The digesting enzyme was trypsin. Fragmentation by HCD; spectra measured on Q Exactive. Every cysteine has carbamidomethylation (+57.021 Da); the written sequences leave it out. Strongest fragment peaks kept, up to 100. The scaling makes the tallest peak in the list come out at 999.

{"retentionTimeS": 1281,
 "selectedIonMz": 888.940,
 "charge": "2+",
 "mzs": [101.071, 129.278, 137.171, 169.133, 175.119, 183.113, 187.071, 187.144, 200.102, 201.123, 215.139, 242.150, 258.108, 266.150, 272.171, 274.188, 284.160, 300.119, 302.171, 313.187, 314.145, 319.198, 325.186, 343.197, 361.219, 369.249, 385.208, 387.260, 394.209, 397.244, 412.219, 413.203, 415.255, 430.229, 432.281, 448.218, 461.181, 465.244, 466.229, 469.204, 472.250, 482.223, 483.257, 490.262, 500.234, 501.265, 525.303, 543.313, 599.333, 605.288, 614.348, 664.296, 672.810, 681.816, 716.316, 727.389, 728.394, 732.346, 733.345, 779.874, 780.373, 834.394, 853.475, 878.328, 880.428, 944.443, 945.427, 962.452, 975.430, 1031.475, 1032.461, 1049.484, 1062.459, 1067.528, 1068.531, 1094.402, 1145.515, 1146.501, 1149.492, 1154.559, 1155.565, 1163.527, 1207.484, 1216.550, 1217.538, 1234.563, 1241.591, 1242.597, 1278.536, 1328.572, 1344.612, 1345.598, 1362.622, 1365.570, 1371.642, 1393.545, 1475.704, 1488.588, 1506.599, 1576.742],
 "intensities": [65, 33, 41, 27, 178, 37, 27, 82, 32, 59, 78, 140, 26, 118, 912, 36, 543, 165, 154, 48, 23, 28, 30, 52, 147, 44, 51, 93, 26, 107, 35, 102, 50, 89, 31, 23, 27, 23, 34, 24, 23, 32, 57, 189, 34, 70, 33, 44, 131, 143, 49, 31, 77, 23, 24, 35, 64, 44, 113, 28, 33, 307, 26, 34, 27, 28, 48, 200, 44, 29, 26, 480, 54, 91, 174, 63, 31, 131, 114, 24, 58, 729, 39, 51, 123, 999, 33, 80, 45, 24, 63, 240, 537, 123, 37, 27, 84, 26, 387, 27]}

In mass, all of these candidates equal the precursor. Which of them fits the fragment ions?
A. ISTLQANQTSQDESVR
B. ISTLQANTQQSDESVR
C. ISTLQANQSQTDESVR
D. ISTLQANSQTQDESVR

Answer: D
Matched b and y fragment ions: 19 for A, 18 for B, 19 for C and 21 for D.

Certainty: very strong, 99%
Ions assigned:
1234.563: y11
1163.527: y10
284.160: b3-H2O
1362.622: y12
1049.484: y9
834.394: y7
1345.598: y12-NH3
962.452: y8
490.262: y4
175.119: y1
302.171: b3
361.219: y3
605.288: y5
242.150: int. LQ
1146.501: y10-NH3
1217.538: y11-NH3
733.345: y6
397.244: b4-H2O
387.260: a4
430.229: int. STLQ
1475.704: y13
187.144: int. TL-CO
215.139: int. TL
672.810: y12-H2O(2+)
101.071: imm(Q)
728.394: b7
1344.612: y12-H2O
201.123: b2
1155.565: b11-NH3
343.197: int. TLQ
1216.550: y11-H2O
415.255: b4
614.348: b6
945.427: y8-NH3
313.187: int. LQA
543.313: b5
183.113: b2-H2O
274.188: y2
780.373: y14-NH3(2+)
525.303: b5-H2O
200.102: int. QA
1145.515: y10-H2O
325.186: int. TLQ-H2O
1031.475: y9-H2O
779.874: y14-H2O(2+)
944.443: y8-H2O
1576.742: y14
880.428: p-NH3(2+)
1032.461: y9-NH3
716.316: y6-NH3
314.145: int. QAN
681.816: y12(2+)
472.250: y4-H2O